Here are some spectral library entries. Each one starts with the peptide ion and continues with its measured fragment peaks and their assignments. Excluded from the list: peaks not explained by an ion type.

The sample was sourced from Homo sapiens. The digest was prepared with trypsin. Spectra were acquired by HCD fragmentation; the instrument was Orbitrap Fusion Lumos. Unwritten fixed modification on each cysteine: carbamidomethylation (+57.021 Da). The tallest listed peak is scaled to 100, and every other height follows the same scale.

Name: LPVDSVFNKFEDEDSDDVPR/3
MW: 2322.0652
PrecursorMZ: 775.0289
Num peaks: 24
175.119 11 y1
183.149 18 a2
211.144 34 b2
272.172 17 y2
312.155 14 int(PVD)
371.240 21 y3
486.266 9 y4
688.324 29 y6
737.335 20 y19^3
783.339 14 y13^2
783.838 15 y13^2+i
803.351 28 y7
856.874 25 y14^2
857.374 39 y14^2+i
932.394 26 y8
949.919 10 y16^2
998.932 17 y17-17^2
1007.436 48 y17^2
1007.938 100 y17^2+i
1047.423 32 y9
1056.972 20 y18^2
1105.491 10 y19^2
1176.463 36 y10
1323.533 47 y11
Estimated confidence: very high